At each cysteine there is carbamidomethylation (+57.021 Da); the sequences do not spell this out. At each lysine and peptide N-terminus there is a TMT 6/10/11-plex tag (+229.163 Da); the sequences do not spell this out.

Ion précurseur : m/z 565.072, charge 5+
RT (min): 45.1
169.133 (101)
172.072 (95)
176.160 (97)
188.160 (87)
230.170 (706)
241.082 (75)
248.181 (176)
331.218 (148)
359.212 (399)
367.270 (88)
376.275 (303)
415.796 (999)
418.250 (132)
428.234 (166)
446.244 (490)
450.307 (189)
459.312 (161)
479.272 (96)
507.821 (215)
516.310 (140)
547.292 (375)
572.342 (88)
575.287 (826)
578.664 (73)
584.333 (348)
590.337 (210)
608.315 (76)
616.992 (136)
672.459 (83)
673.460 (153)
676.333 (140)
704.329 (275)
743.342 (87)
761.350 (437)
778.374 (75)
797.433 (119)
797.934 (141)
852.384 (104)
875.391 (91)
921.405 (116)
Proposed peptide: ESEEGNPVRGS[Phospho]EEDS[Phospho]PKK
ID confidence: very strong
Next best: -
Share of listed intensity explained: 71%
Backbone bonds with an ion: 9 of 17
Neutral mass: 2820.324 Da
Order taken from the database: P7-S15
Ions assigned:
169.133 (101) "?"
172.072 (95) "GN internal"
176.160 (97) "?"
188.160 (87) "?"
230.170 (706) "tag ion"
241.082 (75) "?"
248.181 (176) "?"
331.218 (148) "a1"
359.212 (399) "b1"
367.270 (88) "y2^2+"
376.275 (303) "y1"
415.796 (999) "y3^2+"
418.250 (132) "a2"
428.234 (166) "b2-H2O"
446.244 (490) "b2"
450.307 (189) "y4-H3PO4^2+"
459.312 (161) "?"
479.272 (96) "?"
507.821 (215) "y5-H3PO4^2+"
516.310 (140) "?"
547.292 (375) "a3"
572.342 (88) "y6-H3PO4^2+"
575.287 (826) "b3"
578.664 (73) "?"
584.333 (348) "?"
590.337 (210) "?"
608.315 (76) "?"
616.992 (136) "?"
672.459 (83) "?"
673.460 (153) "?"
676.333 (140) "a4"
704.329 (275) "b4"
743.342 (87) "b5-H2O"
761.350 (437) "b5"
778.374 (75) "?"
797.433 (119) "?"
797.934 (141) "?"
852.384 (104) "?"
875.391 (91) "b6"
921.405 (116) "?"

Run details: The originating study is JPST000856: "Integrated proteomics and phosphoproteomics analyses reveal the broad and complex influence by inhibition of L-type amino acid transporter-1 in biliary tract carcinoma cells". The sample was sourced from Homo sapiens. Recorded for this sample: strain: KKU-213; material: biliary tract cancer cells; extract: IMAC phosphopeptide enrichment. Protease for the digest: trypsin. Instrument | Q Exactive.